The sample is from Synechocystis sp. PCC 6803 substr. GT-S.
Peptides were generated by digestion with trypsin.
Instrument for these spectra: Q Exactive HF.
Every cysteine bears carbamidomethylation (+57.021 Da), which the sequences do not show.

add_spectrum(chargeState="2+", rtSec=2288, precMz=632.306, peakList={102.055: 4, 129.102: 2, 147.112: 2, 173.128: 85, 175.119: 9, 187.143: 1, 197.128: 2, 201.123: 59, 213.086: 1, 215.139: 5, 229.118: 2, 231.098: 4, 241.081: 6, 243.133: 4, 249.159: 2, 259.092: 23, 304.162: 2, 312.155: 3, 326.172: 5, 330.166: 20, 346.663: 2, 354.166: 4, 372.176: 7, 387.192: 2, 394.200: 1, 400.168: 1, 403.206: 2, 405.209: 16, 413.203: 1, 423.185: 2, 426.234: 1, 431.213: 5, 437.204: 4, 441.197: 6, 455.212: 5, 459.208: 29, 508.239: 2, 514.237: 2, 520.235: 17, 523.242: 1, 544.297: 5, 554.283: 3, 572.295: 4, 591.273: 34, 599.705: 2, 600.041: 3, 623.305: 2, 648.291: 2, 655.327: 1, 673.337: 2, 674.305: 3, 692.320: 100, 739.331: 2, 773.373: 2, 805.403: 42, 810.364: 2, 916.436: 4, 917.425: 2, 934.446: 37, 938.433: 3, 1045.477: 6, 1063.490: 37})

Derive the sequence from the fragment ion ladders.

The precursor at m/z 632.306, charge 2+, has a neutral mass of 1262.597 Da.

Reading from the C-terminal end, the y series starts at water plus a proton (19.018):
y1 175.119: +156.101 = R
y2 304.162: +129.043 = E
y3 405.209: +101.047 = T
y4 520.235: +115.026 = D
y5 591.273: +71.038 = A
y6 692.320: +101.047 = T
y7 805.403: +113.083 = L/I
y8 934.446: +129.043 = E
y9 1063.490: +129.044 = E
Beyond the last y ion, up to the whole peptide (MH+): 200.11 = possibly L/I + S, or T + V

b ladder, starting at 1.007 for a proton, read from the N-terminus:
b2 201.123: +200.116 = possibly L/I + S, or T + V
b3 330.166: +129.043 = E
b4 459.208: +129.042 = E
b5 572.295: +113.087 = L/I
b6 673.337: +101.042 = T

From these steps alone: [200.116]EELTADTER. L is written for L/I.

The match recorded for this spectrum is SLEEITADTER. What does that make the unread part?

200.116: SL, 200.116 by calculation
The peptide's calculated mass is 1262.599 Da.

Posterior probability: 99%
Assigned peaks:
102.06	E immonium
173.13	a2
175.12	y1
187.14	int. IT-CO
197.13	int. IT-H2O
201.12	b2
213.09	int. TE-H2O
215.14	int. IT
231.10	int. TE
241.08	int. EE-H2O
243.13	int. LE
259.09	int. EE
304.16	y2
312.16	b3-H2O
330.17	b3
346.66	y6^2+
354.17	int. LEE-H2O
372.18	int. LEE
394.20	y7-H2O^2+
403.21	y7^2+
405.21	y3
431.21	a4
441.20	b4-H2O
459.21	b4
520.24	y4
523.24	y9-H2O^2+
544.30	a5
554.28	b5-H2O
572.30	b5
591.27	y5
623.31	precursor-H2O^2+
655.33	b6-H2O
673.34	b6
674.31	y6-H2O
692.32	y6
805.40	y7
916.44	y8-H2O
917.43	y8-NH3
934.45	y8
1045.48	y9-H2O
1063.49	y9